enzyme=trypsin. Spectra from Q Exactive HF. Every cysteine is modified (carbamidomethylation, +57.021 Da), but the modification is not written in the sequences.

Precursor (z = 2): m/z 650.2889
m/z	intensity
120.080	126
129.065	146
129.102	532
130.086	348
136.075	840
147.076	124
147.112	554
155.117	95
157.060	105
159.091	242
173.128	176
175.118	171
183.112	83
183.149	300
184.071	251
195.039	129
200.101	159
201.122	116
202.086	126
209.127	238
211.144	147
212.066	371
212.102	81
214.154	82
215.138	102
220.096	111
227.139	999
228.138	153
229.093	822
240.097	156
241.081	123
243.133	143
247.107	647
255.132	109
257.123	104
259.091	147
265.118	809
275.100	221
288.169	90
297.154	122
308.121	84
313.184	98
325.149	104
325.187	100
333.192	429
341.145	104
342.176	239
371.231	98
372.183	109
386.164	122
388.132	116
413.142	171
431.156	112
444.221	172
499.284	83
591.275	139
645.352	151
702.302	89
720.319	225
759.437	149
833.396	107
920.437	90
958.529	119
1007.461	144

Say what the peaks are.
m/z 147.112: y1
m/z 333.192: y2
m/z 591.275: y4
m/z 720.319: y5
m/z 833.396: y6
m/z 920.437: y7
m/z 1007.461: y8
m/z 129.102: y1-H2O
m/z 130.086: y1-NH3
m/z 444.221: y3-H2O
m/z 702.302: y5-H2O
m/z 275.100: b2-H2O
m/z 265.118: a2
m/z 388.132: internal EEE
m/z 136.075: Y immonium
m/z 159.091: W immonium

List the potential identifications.
EYSSLEEEWK (almost certain)